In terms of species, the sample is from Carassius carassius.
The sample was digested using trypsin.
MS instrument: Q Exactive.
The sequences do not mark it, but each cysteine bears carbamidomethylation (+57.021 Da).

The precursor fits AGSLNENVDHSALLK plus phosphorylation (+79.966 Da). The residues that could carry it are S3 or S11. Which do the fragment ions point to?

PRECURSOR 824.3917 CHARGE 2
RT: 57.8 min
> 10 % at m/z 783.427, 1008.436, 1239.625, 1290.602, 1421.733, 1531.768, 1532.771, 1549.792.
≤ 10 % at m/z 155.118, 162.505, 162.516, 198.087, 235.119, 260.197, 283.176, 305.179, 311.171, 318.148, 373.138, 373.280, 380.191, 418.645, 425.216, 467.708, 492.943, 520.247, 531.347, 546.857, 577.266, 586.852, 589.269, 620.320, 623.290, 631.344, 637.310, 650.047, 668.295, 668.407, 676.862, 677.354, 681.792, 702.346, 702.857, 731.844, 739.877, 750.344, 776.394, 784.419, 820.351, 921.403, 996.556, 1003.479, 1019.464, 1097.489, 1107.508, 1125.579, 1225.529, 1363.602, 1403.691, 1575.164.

Modified at S3: AGS(+79.97)LNENVDHSALLK. What is seen for y7 at 783.427, y9 at 996.556 and y11 at 1239.625 fits S3 and does not fit S11.

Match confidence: secure, 99%
Labelled peaks:
198.09: b3-H3PO4
260.20: y2
311.17: b4-H3PO4
373.28: y3
425.22: b5-H3PO4
531.35: y5
589.27: b12-H3PO4++
620.32: y11++
668.30: b7-H3PO4
668.41: y6
676.86: y12++
702.35: b14-H3PO4++
739.88: y14-H3PO4++
783.43: y7
996.56: y9
1019.46: b10-H3PO4
1125.58: y10
1239.63: y11
1290.60: b13-H3PO4
1403.69: b14-H3PO4
1421.73: y13-H3PO4